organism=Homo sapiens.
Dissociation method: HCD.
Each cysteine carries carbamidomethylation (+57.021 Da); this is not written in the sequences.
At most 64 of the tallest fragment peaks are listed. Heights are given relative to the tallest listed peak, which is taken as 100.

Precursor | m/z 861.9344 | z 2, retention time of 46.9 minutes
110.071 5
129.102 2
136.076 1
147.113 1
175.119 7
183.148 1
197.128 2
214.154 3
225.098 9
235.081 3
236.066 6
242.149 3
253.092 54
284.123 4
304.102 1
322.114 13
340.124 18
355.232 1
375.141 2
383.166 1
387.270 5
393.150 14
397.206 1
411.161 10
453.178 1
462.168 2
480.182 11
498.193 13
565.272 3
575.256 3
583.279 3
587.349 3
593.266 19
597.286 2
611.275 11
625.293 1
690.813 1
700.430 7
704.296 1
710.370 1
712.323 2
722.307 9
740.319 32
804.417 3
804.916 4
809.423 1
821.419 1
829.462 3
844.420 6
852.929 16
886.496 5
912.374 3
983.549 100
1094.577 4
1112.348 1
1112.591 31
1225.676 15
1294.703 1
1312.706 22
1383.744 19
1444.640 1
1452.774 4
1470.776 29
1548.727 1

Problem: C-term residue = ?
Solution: Arginine (R)

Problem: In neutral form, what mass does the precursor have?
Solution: 1721.854 Da. Working: subtract the proton mass 1.00728 from the m/z, then multiply by 2.

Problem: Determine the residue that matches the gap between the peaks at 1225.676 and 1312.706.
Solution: Here the gap is 87.030, a match for serine (S) with its residue mass of 87.032.

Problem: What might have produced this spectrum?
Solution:
  DHSASLEPGELAELVR | very high, 99%

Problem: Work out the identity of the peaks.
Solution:
110.07 → imm H
175.12 → y(1)
225.10 → a(2)
235.08 → b(2)-H2O
253.09 → b(2)
284.12 → int. EPG
322.11 → b(3)-H2O
340.12 → b(3)
383.17 → a(4)
387.27 → y(3)
393.15 → b(4)-H2O
397.21 → int. LEPG
411.16 → b(4)
480.18 → b(5)-H2O
498.19 → b(5)
583.28 → a(6)
587.35 → y(5)
593.27 → b(6)-H2O
597.29 → int. PGELAE
611.28 → b(6)
700.43 → y(6)
712.32 → a(7)
722.31 → b(7)-H2O
740.32 → b(7)
804.42 → y(15)(2+)
804.92 → y(15)(2+) iso1
852.93 → precursor-H2O(2+)
886.50 → y(8)
983.55 → y(9)
1094.58 → y(10)-H2O
1112.59 → y(10)
1225.68 → y(11)
1294.70 → y(12)-H2O
1312.71 → y(12)
1383.74 → y(13)
1452.77 → y(14)-H2O
1470.78 → y(14)

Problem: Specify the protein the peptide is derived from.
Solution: N-acetylneuraminate-9-phosphate synthase (NANS, Q9NR45), residues 249 to 264.

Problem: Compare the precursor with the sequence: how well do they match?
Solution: -2.4 ppm, based on a calculated m/z of 861.9365.